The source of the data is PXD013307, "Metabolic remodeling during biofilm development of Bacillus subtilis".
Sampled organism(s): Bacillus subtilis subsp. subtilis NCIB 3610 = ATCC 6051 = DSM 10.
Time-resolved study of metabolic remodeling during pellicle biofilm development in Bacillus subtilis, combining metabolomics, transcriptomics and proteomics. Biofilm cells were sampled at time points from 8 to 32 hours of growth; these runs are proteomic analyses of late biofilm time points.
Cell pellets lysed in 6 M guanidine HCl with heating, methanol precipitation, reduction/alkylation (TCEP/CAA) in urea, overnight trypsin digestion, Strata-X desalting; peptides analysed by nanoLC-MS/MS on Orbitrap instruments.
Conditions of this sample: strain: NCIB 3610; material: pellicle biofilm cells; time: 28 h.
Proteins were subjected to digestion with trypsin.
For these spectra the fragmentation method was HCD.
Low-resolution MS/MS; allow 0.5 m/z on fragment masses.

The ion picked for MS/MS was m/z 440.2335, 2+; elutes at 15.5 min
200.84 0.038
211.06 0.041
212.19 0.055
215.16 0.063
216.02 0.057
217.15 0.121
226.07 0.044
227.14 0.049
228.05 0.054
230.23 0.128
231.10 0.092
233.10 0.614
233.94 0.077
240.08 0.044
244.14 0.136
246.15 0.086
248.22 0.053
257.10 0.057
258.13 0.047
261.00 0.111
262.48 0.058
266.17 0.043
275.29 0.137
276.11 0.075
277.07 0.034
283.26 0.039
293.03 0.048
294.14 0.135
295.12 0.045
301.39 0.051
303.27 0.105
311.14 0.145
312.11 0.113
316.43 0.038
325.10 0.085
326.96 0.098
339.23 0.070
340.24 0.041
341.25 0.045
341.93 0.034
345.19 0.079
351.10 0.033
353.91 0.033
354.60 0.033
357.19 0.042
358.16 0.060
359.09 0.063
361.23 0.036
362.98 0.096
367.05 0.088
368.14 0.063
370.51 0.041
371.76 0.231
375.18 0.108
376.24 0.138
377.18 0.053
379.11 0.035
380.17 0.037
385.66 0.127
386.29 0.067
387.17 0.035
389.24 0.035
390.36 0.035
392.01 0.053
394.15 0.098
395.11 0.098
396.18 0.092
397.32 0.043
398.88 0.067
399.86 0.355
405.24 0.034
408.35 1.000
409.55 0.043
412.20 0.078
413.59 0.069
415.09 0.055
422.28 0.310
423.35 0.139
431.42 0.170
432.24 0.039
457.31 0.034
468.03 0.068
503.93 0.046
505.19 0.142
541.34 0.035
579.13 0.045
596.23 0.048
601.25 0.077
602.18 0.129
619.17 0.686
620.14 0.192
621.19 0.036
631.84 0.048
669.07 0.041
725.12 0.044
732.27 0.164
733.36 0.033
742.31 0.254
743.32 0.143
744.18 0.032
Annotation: 233.10 = a2, 261.00 = b2, 275.29 = y2, 375.18 = b3, 376.24 = y3, 431.42 = parent-H2O^2+, 505.19 = y4, 601.25 = y5-H2O, 602.18 = y5-NH3, 619.17 = y5, 620.14 = y5 iso1, 732.27 = y6
Peptide matches:
#1 M[Oxidation]INETKK (confidence 98%)
Modified residues: oxidation on M1 | Monoisotopic mass: 878.4532 Da | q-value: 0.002 | Protein: Aspartate-semialdehyde dehydrogenase (asd, Q04797) | Protein positions: 222-228 | Protein's organism: Bacillus subtilis | Precursor neutral mass: 878.452 Da